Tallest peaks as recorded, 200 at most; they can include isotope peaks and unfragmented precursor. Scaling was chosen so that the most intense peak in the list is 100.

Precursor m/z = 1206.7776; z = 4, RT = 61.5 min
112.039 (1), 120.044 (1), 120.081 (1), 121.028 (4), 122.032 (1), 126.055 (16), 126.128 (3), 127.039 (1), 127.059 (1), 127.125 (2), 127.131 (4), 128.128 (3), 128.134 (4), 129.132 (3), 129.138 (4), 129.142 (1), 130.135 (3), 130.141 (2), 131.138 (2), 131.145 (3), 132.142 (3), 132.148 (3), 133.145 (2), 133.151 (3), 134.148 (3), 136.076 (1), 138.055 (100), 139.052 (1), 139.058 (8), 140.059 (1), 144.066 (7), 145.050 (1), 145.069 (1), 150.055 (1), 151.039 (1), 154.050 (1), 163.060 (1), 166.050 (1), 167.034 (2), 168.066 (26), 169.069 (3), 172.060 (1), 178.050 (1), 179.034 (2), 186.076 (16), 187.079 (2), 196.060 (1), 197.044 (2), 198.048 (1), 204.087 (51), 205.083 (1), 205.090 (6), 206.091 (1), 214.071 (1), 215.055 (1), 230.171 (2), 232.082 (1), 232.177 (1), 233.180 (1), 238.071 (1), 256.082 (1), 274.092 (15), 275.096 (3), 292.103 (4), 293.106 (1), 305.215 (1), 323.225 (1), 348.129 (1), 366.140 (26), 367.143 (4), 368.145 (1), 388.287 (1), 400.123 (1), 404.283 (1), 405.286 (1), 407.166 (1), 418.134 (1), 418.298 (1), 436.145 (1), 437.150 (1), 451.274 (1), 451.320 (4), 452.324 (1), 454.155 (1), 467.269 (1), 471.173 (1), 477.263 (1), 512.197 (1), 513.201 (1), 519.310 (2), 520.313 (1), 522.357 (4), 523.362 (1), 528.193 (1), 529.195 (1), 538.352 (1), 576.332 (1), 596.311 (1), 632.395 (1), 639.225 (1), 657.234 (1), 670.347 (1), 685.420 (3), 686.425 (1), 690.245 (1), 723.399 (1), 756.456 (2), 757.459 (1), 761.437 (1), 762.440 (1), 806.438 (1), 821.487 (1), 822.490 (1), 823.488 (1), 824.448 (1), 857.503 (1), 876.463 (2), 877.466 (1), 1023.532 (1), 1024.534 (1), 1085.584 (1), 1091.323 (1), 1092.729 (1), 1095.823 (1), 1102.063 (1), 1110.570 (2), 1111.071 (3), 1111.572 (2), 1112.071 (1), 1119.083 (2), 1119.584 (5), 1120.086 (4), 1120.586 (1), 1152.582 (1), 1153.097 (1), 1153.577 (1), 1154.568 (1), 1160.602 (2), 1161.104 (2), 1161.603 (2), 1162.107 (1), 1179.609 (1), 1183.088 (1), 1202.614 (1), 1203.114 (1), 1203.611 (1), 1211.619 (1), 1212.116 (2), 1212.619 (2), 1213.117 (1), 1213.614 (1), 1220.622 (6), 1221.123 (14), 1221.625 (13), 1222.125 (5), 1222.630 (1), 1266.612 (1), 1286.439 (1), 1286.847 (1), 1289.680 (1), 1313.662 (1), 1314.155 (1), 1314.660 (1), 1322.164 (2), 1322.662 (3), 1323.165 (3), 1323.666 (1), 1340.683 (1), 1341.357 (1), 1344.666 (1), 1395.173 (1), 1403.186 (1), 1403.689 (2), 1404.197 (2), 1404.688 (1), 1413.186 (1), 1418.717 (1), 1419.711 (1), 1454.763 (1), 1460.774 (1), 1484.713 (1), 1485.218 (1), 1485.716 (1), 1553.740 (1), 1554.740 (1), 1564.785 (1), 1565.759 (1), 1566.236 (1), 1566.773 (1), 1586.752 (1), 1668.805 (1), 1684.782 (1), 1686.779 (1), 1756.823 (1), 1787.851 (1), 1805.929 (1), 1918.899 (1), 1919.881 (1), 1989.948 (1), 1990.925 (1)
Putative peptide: [+304.2071]-VDLEDFEN[+2586.9200]NTAYAK[+304.2071]
Match confidence: 90%
Theoretical neutral mass: 4823.0708 Da; Intensity explained: 77%; Bonds covered: 8 of 13; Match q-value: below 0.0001; Measured neutral mass: 4823.081 Da; Residues whose order the peaks leave open: L3-D5, F6-E7, N8-T10
Fragment annotation: 451.320 -> y1+; 522.357 -> y2+; 685.420 -> y3+; 756.456 -> y4+; 404.283 -> b1+; 519.310 -> b2+; 876.463 -> b5+; 1152.582 -> b7+; 138.055 -> ox HexNAc fragment; 144.066 -> ox HexNAc fragment; 168.066 -> ox HexNAc-2H2O; 186.076 -> ox HexNAc-H2O; 204.087 -> ox HexNAc; 274.092 -> ox NeuAc-H2O; 292.103 -> ox NeuAc; 366.140 -> ox HexHexNAc; 512.197 -> ox HexHexNAcFuc; 528.193 -> ox Hex2HexNAc; 1119.083 -> Y0++; 1220.622 -> Y1++; 1322.164 -> Y2++; 305.215 -> intact tag; 126.128 -> reporter ion; 127.125 -> reporter ion; 127.131 -> reporter ion; 128.128 -> reporter ion; 128.134 -> reporter ion; 129.132 -> reporter ion; 129.138 -> reporter ion; 129.142 -> reporter ion; 130.135 -> reporter ion; 130.141 -> reporter ion; 131.138 -> reporter ion; 131.145 -> reporter ion; 132.142 -> reporter ion; 132.148 -> reporter ion; 133.145 -> reporter ion; 133.151 -> reporter ion; 134.148 -> reporter ion; 139.058 -> ox HexNAc fragment isotope; 145.069 -> ox HexNAc fragment isotope; 169.069 -> ox HexNAc-2H2O isotope; 187.079 -> ox HexNAc-H2O isotope; 205.090 -> ox HexNAc isotope; 206.091 -> ox HexNAc 2nd isotope; 275.096 -> ox NeuAc-H2O isotope; 293.106 -> ox NeuAc isotope; 367.143 -> ox HexHexNAc isotope; 368.145 -> ox HexHexNAc 2nd isotope; 405.286 -> b1+ isotope; 452.324 -> y1+ isotope; 513.201 -> ox HexHexNAcFuc isotope; 520.313 -> b2+ isotope; 523.362 -> y2+ isotope; 529.195 -> ox Hex2HexNAc isotope; 686.425 -> y3+ isotope; 757.459 -> y4+ isotope; 877.466 -> b5+ isotope; 1153.577 -> b7+ isotope; 1221.123 -> Y1++ isotope; 1221.625 -> Y1++ 2nd isotope; 1222.125 -> Y1++ 3rd isotope; 1322.662 -> Y2++ isotope; 1323.165 -> Y2++ 2nd isotope; 1323.666 -> Y2++ 3rd isotope

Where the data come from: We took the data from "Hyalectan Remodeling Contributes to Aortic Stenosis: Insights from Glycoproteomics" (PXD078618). Taxonomy: Homo sapiens. Proteolysis: trypsin. Instrument: Orbitrap Ascend; fragmentation: HCD.